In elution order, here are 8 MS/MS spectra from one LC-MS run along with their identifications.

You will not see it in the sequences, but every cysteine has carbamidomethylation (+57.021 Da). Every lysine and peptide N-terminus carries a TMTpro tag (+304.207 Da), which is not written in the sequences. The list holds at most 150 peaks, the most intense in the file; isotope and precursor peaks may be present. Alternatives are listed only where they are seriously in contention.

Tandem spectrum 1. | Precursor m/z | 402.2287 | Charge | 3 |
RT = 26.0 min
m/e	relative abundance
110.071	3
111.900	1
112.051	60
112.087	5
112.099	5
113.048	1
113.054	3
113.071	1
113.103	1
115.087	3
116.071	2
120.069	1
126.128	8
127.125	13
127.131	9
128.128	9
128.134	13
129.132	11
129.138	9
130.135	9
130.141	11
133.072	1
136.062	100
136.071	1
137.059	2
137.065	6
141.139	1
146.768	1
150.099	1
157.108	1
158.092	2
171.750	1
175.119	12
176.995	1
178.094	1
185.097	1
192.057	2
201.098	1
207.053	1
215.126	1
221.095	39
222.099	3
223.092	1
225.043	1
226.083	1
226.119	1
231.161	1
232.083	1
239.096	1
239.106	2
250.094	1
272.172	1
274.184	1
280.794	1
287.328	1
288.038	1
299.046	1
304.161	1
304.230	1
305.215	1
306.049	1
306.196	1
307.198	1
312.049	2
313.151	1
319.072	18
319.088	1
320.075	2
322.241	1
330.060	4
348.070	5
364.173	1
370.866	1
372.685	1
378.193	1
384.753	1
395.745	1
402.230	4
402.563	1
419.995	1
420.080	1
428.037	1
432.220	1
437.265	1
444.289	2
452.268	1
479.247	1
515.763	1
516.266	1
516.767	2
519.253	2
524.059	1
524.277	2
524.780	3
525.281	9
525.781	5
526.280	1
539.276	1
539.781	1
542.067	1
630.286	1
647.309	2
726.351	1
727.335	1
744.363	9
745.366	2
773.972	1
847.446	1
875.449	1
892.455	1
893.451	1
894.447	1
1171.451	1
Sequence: RPQSQER [0.90]
Elemental formula: C43[13C]7H86N16[15N]2O16 | Bonds covered: 6 of 6 | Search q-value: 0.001
Marked peaks: 127.125: tag reporter, 128.134: tag reporter, 175.119: y1, 129.132: tag reporter, 130.141: tag reporter, 128.128: tag reporter, 744.363: y6, 130.135: tag reporter, 127.131: tag reporter, 129.138: tag reporter, 126.128: tag reporter, 112.087: imm. R-NH3, 402.230: prec+++, 745.366: y6 iso1, 158.092: y1-NH3, 647.309: y5, 519.253: y4, 157.108: y1-H2O, 305.215: tag ion, 727.335: y6-NH3, 231.161: b1++, 630.286: y5-NH3, 372.685: y6++, 402.563: prec+++ iso1, 364.173: y6-NH3++, 432.220: y3, 304.161: y2, 726.351: y6-H2O

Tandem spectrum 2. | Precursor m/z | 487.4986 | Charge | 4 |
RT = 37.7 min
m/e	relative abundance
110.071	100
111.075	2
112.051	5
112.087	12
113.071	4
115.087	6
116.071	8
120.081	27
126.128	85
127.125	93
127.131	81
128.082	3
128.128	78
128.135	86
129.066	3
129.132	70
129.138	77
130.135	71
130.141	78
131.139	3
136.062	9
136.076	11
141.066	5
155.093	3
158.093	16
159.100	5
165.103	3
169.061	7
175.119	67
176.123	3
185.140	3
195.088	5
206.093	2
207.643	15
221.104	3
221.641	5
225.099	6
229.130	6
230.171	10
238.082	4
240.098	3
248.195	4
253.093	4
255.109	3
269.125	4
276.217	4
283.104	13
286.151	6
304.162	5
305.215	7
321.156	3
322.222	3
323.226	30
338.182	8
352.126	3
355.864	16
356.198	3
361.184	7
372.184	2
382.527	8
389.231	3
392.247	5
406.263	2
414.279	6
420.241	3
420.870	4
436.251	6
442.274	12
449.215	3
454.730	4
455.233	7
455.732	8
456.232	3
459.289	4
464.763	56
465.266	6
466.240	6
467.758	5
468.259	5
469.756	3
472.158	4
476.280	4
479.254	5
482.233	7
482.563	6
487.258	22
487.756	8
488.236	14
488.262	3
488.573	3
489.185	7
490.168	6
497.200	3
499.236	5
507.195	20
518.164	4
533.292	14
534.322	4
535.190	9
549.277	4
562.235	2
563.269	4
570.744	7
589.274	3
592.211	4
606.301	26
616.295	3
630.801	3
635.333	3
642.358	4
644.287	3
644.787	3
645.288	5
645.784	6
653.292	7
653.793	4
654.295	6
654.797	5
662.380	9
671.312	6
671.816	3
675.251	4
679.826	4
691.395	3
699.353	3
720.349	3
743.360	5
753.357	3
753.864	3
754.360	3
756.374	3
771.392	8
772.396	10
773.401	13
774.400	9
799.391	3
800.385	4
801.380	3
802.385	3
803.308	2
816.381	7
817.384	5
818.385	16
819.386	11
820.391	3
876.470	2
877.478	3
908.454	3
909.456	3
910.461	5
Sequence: HFQQQEQERQER [0.85]
Elemental formula: C75[13C]7H128N26[15N]2O27 | Bonds covered: 4 of 11 | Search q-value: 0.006
Marked peaks: 110.071: imm. H, 127.125: tag reporter, 128.135: tag reporter, 126.128: tag reporter, 127.131: tag reporter, 130.141: tag reporter, 128.128: tag reporter, 129.138: tag reporter, 130.135: tag reporter, 129.132: tag reporter, 175.119: y1, 120.081: imm. F, 158.093: y1-NH3, 112.087: imm. R-NH3, 442.274: b1, 305.215: tag ion, 286.151: y2-H2O, 414.279: a1, 671.312: y10-NH3++, 304.162: y2, 221.641: b1++, 679.826: y10++, 753.864: y11++ iso1, 131.139: tag reporter, 671.816: y10-NH3++ iso1, 753.357: y11++, 699.353: y5-H2O, 754.360: y11++ iso2, 176.123: y1 iso1, 111.075: imm. H iso1

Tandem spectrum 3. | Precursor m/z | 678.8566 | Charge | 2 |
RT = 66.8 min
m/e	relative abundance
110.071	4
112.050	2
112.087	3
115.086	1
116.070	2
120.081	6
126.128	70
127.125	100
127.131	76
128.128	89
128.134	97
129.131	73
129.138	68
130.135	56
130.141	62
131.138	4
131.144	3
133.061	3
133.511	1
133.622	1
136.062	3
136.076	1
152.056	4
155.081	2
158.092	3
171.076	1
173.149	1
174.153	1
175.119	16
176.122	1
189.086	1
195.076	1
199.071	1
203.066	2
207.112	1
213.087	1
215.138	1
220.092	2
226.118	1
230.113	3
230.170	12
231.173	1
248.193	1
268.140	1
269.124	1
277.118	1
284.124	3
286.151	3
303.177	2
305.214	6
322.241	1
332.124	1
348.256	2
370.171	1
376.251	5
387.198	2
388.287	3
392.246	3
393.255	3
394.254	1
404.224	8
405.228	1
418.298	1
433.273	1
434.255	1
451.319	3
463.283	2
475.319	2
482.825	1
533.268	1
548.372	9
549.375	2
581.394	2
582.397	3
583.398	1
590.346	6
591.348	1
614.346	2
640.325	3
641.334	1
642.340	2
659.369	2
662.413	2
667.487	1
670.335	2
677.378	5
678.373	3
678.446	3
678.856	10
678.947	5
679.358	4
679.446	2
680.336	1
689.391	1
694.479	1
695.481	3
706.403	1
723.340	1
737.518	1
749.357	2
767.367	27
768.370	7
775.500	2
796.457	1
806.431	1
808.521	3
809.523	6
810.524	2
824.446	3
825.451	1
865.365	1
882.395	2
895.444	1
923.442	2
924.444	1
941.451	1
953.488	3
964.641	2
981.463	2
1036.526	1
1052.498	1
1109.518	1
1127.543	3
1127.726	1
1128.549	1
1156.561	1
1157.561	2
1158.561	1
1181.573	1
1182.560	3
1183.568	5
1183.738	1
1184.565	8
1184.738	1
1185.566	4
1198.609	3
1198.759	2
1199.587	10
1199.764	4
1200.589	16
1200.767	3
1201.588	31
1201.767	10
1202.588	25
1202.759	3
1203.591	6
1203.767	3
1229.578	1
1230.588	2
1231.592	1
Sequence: AVDSFETQR [0.99]
Elemental formula: C52[13C]7H94N14[15N]2O20 | Bonds covered: 7 of 8 | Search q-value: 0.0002
Marked peaks: 127.125: tag reporter, 128.134: tag reporter, 128.128: tag reporter, 127.131: tag reporter, 129.131: tag reporter, 126.128: tag reporter, 129.138: tag reporter, 130.141: tag reporter, 130.135: tag reporter, 767.367: y6, 175.119: y1, 678.856: prec++, 404.224: y3, 768.370: y6 iso1, 305.214: tag ion, 120.081: imm. F, 590.346: b3, 376.251: b1, 679.358: prec++ iso1, 131.138: tag reporter, 953.488: b6, 112.087: imm. R-NH3, 131.144: tag reporter, 286.151: y2-NH3, 824.446: b5, 158.092: y1-NH3, 981.463: y8, 303.177: y2, 882.395: y7, 348.256: a1, 387.198: y3-NH3, 475.319: b2, 749.357: y6-H2O, 659.369: b4-H2O, 865.365: y7-NH3, 591.348: b3 iso1, 405.228: y3 iso1, 176.122: y1 iso1, 1036.526: b7-H2O, 533.268: y4, 806.431: b5-H2O, 825.451: b5 iso1

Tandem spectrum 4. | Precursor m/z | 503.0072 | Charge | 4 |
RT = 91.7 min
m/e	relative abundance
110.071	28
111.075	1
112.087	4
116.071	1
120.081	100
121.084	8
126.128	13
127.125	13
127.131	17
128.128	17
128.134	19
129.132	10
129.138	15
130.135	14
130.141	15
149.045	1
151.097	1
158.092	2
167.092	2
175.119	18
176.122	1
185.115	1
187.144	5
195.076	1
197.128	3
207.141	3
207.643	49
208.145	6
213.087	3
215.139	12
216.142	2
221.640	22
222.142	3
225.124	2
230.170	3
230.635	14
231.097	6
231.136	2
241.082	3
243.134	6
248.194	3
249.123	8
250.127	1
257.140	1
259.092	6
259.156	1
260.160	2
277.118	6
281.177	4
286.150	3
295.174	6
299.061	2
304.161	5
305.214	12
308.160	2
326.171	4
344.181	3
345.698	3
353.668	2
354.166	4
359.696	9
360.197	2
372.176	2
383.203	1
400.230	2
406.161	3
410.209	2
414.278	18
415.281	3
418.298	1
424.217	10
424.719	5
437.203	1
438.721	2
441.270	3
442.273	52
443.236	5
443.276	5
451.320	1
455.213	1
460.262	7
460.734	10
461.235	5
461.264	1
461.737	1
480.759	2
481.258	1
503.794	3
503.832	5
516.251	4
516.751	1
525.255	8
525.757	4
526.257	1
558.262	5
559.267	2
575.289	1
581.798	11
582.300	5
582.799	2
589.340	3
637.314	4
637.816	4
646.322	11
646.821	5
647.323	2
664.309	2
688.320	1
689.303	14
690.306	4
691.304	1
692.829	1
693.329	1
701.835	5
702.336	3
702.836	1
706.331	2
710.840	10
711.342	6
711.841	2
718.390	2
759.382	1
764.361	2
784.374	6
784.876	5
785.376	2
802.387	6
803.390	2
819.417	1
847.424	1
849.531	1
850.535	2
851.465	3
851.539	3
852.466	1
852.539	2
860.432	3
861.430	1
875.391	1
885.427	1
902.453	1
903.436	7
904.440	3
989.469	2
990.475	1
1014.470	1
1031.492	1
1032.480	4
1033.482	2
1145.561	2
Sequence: HFEELETIMDRER [0.99]
Elemental formula: C80[13C]7H138N22[15N]2O28S | Bonds covered: 12 of 12 | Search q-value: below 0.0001
Marked peaks: 120.081: imm. F, 442.273: b1, 110.071: imm. H, 221.640: b1++, 128.134: tag reporter, 414.278: a1, 175.119: y1, 127.131: tag reporter, 128.128: tag reporter, 130.141: tag reporter, 129.138: tag reporter, 689.303: y5-NH3, 230.635: y3++, 130.135: tag reporter, 126.128: tag reporter, 127.125: tag reporter, 215.139: TI internal, 305.214: tag ion, 581.798: y9++, 646.322: y10++, 460.734: y7++, 710.840: y11++, 424.217: b4++, 129.132: tag reporter, 359.696: b3++, 121.084: imm. F iso1, 525.255: y8++, 249.123: FE-CO internal, 460.262: y3, 903.436: y7-NH3, 243.134: EL internal, 784.374: y12++, 711.342: y11++ iso1, 277.118: FE internal, 295.174: b2++, 231.097: ET internal, 259.092: EE internal, 802.387: y6-NH3, 443.276: b1 iso1, 461.235: y7++ iso1, 701.835: y11-H2O++, 558.262: y4-NH3, 424.719: b4++ iso1, 187.144: TI-CO internal, 646.821: y10++ iso1, 304.161: y2, 784.876: y12++ iso1, 582.300: y9++ iso1, 443.236: y3-NH3, 1032.480: y8-NH3, 112.087: imm. R-NH3, 690.306: y5-NH3 iso1, 326.171: LET-H2O internal, 525.757: y8++ iso1, 516.251: y8-H2O++, 637.314: y10-H2O++, 354.166: EEL-H2O internal, 637.816: y10-H2O++ iso1, 702.336: y11-H2O++ iso1, 213.087: ET-H2O internal, 197.128: TI-H2O internal, 406.161: FEE internal, 904.440: y7-NH3 iso1, 589.340: b2, 222.142: b1++ iso1, 415.281: a1 iso1, 344.181: LET internal, 286.150: y2-H2O, 241.082: EE-H2O internal, 353.668: y5++, 410.209: y6++, 706.331: y5, 372.176: EEL internal, 711.841: y11++ iso2, 158.092: y1-NH3, 785.376: y12++ iso2, 1145.561: y9-NH3, 559.267: y4-NH3 iso1, 803.390: y6-NH3 iso1, 360.197: b3++ iso1, 647.323: y10++ iso2, 225.124: EL-H2O internal, 718.390: b3, 1033.482: y8-NH3 iso1, 231.136: y3++ iso1, 216.142: TI internal iso1, 582.799: y9++ iso2, 480.759: b5++, 847.424: b4, 575.289: y4, 461.737: y7++ iso2, 902.453: y7-H2O, 516.751: y8-H2O++ iso1, 250.127: FE-CO internal iso1, 688.320: y5-H2O, 111.075: imm. H iso1, 819.417: y6, 481.258: b5++ iso1, 461.264: y3 iso1, 526.257: y8++ iso2, 702.836: y11-H2O++ iso2, 176.122: y1 iso1, 691.304: y5-NH3 iso2, 1031.492: y8-H2O

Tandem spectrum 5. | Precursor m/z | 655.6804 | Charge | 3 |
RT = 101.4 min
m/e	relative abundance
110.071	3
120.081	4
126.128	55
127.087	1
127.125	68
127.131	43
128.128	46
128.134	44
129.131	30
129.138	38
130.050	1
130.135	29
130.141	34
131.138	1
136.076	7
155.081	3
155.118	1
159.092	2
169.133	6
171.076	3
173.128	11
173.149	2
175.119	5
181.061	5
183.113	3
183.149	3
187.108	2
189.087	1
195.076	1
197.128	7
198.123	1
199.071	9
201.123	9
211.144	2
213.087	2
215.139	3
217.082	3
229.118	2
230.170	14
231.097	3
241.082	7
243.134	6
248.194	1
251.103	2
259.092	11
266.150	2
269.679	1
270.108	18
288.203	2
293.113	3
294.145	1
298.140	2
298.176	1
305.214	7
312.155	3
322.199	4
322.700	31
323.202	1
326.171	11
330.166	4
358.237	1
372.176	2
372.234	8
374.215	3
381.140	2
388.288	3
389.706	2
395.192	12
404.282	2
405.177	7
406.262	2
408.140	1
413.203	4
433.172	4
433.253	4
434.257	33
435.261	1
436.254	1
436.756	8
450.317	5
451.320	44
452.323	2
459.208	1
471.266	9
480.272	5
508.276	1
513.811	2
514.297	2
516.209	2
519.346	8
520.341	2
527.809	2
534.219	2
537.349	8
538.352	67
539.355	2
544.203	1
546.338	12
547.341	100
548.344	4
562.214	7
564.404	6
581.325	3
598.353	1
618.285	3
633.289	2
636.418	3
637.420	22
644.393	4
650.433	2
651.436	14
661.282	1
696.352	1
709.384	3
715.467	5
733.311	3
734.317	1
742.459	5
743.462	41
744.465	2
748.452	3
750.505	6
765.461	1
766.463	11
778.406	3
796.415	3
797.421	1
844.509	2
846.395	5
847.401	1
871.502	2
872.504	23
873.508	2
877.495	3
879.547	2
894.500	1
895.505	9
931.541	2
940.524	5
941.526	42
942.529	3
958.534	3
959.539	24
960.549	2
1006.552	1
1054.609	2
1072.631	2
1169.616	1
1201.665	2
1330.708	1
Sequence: EFQSPLILDEDQAR [0.90]
Elemental formula: C80[13C]7H138N20[15N]2O29 | Bonds covered: 10 of 13 | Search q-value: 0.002
Marked peaks: 127.125: tag reporter, 126.128: tag reporter, 128.128: tag reporter, 128.134: tag reporter, 127.131: tag reporter, 129.138: tag reporter, 130.141: tag reporter, 434.257: b1, 129.131: tag reporter, 130.135: tag reporter, 305.214: tag ion, 175.119: y1, 846.395: y7, 120.081: imm. F, 733.311: y6, 796.415: b4, 778.406: b4-H2O, 581.325: b2, 709.384: b3, 374.215: y3, 618.285: y5, 406.262: a1, 1006.552: b6, 435.261: b1 iso1, 847.401: y7 iso1, 1169.616: y10, 131.138: tag reporter, 734.317: y6 iso1, 797.421: b4 iso1
Another precursor seems to contribute: EIPVESIEEVSK (3+), giving 451.320: y1, 538.352: y2, 547.341: b2, 637.420: y3, 644.393: b3, 743.462: b4, 766.463: y4, 872.504: b5, 895.505: y5, 959.539: b6, 1201.665: b8, 1330.708: b9

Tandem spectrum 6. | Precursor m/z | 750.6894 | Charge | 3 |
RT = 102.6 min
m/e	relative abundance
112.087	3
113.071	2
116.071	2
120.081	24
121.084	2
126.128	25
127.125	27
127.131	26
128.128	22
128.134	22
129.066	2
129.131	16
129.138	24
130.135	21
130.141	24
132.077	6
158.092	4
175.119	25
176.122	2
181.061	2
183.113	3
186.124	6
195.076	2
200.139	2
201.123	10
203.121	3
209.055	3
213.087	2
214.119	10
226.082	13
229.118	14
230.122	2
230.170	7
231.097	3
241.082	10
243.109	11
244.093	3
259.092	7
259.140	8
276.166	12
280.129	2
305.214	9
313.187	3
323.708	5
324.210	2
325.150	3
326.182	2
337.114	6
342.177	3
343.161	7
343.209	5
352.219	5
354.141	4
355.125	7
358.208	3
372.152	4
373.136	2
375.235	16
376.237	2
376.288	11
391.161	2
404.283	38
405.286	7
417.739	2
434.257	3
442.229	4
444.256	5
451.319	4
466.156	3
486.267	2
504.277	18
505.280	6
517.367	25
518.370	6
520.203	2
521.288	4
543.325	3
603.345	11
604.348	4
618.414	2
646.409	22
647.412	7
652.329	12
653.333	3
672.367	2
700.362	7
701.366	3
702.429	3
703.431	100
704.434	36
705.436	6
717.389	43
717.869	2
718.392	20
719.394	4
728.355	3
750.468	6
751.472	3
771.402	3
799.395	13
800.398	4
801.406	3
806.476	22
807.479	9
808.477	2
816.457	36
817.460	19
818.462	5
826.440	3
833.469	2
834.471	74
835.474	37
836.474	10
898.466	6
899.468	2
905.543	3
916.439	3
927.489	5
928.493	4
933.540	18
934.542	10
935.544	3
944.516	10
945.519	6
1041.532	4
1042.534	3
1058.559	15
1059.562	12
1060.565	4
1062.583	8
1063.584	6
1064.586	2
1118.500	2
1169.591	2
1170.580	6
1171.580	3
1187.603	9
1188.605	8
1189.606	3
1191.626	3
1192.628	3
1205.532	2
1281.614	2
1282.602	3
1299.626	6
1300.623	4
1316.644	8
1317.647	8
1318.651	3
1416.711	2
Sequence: ESMFVFSSDDEEVTPAR [0.90]
Elemental formula: C91[13C]7H149N21[15N]2O35S | Bonds covered: 13 of 16 | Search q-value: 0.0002
Marked peaks: 127.125: tag reporter, 127.131: tag reporter, 126.128: tag reporter, 175.119: y1, 129.138: tag reporter, 120.081: imm. F, 130.141: tag reporter, 128.134: tag reporter, 128.128: tag reporter, 130.135: tag reporter, 129.131: tag reporter, 799.395: b4, 652.329: b3, 214.119: y4-NH3++, 305.214: tag ion, 898.466: b5, 343.209: y3, 444.256: y4, 158.092: y1-NH3, 521.288: b2, 800.398: b4 iso1, 543.325: y5, 112.087: imm. R-NH3, 771.402: a4, 653.333: b3 iso1, 801.406: b4 iso2, 916.439: y8, 434.257: b1, 672.367: y6, 176.122: y1 iso1, 1205.532: y11, 899.468: b5 iso1, 326.182: y3-NH3, 121.084: imm. F iso1, 1118.500: y10
Another precursor seems to contribute: VLEGMVEENQVNVEVTR (3+), giving 276.166: y2, 375.235: y3, 504.277: y4, 517.367: b2, 603.345: y5, 646.409: b3, 703.431: b4, 717.389: y6, 816.457: y7, 834.471: b5, 933.540: b6, 944.516: y8, 1058.559: y9, 1062.583: b7, 1187.603: y10, 1191.626: b8, 1316.644: y11

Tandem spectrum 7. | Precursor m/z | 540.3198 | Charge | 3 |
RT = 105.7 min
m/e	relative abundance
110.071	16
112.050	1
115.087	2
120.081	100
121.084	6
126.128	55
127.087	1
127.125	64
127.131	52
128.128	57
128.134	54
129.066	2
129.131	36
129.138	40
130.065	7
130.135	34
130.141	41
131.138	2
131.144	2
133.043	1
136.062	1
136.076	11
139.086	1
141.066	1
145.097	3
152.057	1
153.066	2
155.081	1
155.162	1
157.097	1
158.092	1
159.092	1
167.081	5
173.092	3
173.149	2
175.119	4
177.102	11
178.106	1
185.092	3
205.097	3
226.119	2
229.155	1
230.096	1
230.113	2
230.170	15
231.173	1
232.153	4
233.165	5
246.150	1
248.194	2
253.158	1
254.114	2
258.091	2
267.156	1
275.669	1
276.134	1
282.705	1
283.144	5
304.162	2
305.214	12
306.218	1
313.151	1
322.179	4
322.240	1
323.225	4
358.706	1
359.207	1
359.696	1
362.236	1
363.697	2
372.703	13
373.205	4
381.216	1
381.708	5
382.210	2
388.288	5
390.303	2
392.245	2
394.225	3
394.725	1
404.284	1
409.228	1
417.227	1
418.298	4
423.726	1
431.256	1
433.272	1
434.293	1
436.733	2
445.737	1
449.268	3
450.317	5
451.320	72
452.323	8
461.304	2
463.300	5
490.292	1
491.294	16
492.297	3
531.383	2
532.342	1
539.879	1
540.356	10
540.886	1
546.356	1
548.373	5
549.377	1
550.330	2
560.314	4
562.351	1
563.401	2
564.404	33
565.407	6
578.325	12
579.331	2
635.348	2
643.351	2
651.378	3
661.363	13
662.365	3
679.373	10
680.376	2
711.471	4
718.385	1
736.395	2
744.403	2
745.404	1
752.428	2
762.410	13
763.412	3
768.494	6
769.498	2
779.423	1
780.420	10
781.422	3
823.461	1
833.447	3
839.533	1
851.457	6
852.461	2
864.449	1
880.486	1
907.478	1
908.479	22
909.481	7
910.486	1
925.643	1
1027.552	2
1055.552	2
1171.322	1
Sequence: WSTTAGFLK [0.99]
Elemental formula: C64[13C]14H121N13[15N]4O19 | Bonds covered: 8 of 8 | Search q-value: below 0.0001
Marked peaks: 120.081: imm. F, 451.320: y1, 127.125: tag reporter, 128.128: tag reporter, 126.128: tag reporter, 128.134: tag reporter, 127.131: tag reporter, 130.141: tag reporter, 129.138: tag reporter, 129.131: tag reporter, 130.135: tag reporter, 564.404: y2, 908.479: b6, 491.294: b1, 762.410: b4-H2O, 661.363: b3-H2O, 578.325: b2, 305.214: tag ion, 177.102: GF-CO internal, 679.373: b3, 780.420: b4, 452.323: y1 iso1, 909.481: b6 iso1, 851.457: b5, 565.407: y2 iso1, 768.494: y4, 121.084: imm. F iso1, 463.300: a1, 560.314: b2-H2O, 711.471: y3, 492.297: b1 iso1, 173.092: TA internal, 205.097: GF internal, 662.365: b3-H2O iso1, 763.412: b4-H2O iso1, 145.097: TA-CO internal, 781.422: b4 iso1, 833.447: b5-H2O, 651.378: a3, 680.376: b3 iso1, 1027.552: a7, 230.113: TAG internal, 752.428: a4, 131.138: tag reporter, 1055.552: b7, 579.331: b2 iso1, 131.144: tag reporter, 852.461: b5 iso1, 769.498: y4 iso1, 129.066: AG internal, 550.330: a2, 880.486: a6, 159.092: imm. W, 823.461: a5, 276.134: AGF internal, 839.533: y5, 434.293: y1-NH3, 155.081: TA-H2O internal, 178.106: GF-CO internal iso1, 282.705: y2++, 306.218: tag ion iso1, 910.486: b6 iso2

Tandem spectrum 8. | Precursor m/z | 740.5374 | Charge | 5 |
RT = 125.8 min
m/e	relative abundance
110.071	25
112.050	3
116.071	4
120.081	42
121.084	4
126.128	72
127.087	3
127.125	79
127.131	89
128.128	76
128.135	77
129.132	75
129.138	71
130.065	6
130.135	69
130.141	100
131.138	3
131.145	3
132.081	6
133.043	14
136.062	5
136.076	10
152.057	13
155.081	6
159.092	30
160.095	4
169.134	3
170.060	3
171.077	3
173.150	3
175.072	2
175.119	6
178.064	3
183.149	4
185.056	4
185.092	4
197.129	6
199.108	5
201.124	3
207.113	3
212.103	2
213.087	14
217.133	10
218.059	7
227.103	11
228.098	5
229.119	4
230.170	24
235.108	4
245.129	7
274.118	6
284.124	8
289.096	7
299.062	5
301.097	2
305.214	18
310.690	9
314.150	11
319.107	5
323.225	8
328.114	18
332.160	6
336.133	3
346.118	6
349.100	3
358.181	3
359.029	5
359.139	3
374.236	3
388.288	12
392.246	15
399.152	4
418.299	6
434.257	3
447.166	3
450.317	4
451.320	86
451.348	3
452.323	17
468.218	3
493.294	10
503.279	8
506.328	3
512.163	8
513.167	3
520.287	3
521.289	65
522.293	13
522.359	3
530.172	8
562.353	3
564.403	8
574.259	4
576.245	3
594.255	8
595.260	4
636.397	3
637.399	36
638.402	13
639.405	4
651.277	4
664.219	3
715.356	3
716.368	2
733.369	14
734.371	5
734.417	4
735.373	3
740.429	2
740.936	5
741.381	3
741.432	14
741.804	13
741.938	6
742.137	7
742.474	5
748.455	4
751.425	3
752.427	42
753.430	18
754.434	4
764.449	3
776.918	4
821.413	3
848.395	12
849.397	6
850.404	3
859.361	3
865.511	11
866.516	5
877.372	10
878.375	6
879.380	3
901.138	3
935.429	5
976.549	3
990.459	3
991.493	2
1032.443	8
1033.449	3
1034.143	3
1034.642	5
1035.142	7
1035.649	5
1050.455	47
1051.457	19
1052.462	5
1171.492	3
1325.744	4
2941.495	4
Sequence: SEPDDSDPFSFDGPEIMGCTGCQIDWK [0.90]
Elemental formula: C147[13C]14H238N34[15N]4O55S3 | Bonds covered: 10 of 26 | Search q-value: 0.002
Marked peaks: 130.141: tag reporter, 127.131: tag reporter, 451.320: y1, 127.125: tag reporter, 128.135: tag reporter, 128.128: tag reporter, 129.132: tag reporter, 126.128: tag reporter, 129.138: tag reporter, 130.135: tag reporter, 521.289: b2, 1050.455: b7, 120.081: imm. F, 752.427: y3, 637.399: y2, 159.092: imm. W, 1051.457: b7 iso1, 328.114: PDD internal, 305.214: tag ion, 753.430: y3 iso1, 452.323: y1 iso1, 392.246: b1, 213.087: PD internal, 733.369: b4, 133.043: imm. C(cam), 522.293: b2 iso1, 638.402: y2 iso1, 848.395: b5, 227.103: EP internal, 865.511: y4, 314.150: PFS-H2O internal, 217.133: PF-CO internal, 493.294: a2, 310.690: y2-NH3++, 594.255: PFSFD internal, 284.124: GPE internal, 1032.443: b7-H2O, 503.279: b2-H2O, 530.172: PDDSD internal, 218.059: GC internal, 245.129: PF internal, 289.096: CQ internal, 332.160: PFS internal, 155.081: GP internal, 849.397: b5 iso1, 346.118: GCQ internal, 1052.462: b7 iso2, 866.516: y4 iso1, 199.108: EP-CO internal, 935.429: b6, 734.371: b4 iso1, 319.107: GCT internal, 734.417: y3-H2O, 185.092: PD-CO internal, 121.084: imm. F iso1, 651.277: PFSFDG internal, 399.152: DGPE internal, 229.119: ID internal, 595.260: PFSFD internal iso1, 754.434: y3 iso2, 235.108: FS internal, 160.095: imm. W iso1, 639.405: y2 iso2, 349.100: MGC internal, 207.113: FS-CO internal, 1033.449: b7-H2O iso1, 447.166: TGCQ internal, 201.124: ID-CO internal, 976.549: y5-NH3, 127.087: GP-CO internal, 715.356: b4-H2O, 131.138: tag reporter, 735.373: b4 iso2, 850.404: b5 iso2, 131.145: tag reporter, 301.097: GCT-H2O internal

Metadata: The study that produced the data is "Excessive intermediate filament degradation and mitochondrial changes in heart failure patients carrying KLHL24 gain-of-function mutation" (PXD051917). The material is from Homo sapiens. Peptides were generated by digestion with trypsin. The peptide ions were fragmented by HCD; the mass spectrometer was Orbitrap Exploris 480.